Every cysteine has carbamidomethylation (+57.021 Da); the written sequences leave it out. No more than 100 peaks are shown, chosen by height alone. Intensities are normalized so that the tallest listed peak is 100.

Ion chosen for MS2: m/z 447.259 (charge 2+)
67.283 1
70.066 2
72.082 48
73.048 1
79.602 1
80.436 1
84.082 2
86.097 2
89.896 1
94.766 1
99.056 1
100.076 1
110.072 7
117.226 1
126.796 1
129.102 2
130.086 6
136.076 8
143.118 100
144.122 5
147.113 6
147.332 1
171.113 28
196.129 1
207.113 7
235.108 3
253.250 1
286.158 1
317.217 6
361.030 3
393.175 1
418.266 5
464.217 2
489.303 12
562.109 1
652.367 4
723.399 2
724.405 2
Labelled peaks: 72.082: imm V | 84.082: imm K-NH3 | 86.097: imm L/I | 129.102: y1-H2O+ | 130.086: y1-NH3+ | 136.076: imm Y | 143.118: a2+ | 144.122: a2+ iso1 | 147.113: y1+ | 171.113: b2+ | 207.113: internal AY-CO | 235.108: internal AY | 317.217: y3+ | 393.175: internal YATG | 418.266: y4+ | 489.303: y5+ | 652.367: y6+ | 723.399: y7+ | 724.405: y7+ iso1
Best match: AVAYATGIK
P(correct): 0.99
Molecular formula: C41H68N10O12
Share of listed intensity explained: 89%
Cleavages seen: 6 of 8
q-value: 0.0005
Order not fixed by the main ion series: A1-V2, G7-I8

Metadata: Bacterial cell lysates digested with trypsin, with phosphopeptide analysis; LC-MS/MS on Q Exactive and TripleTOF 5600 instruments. Sample conditions: organism: Helicobacter pylori. The peptides come from proteins digested with trypsin.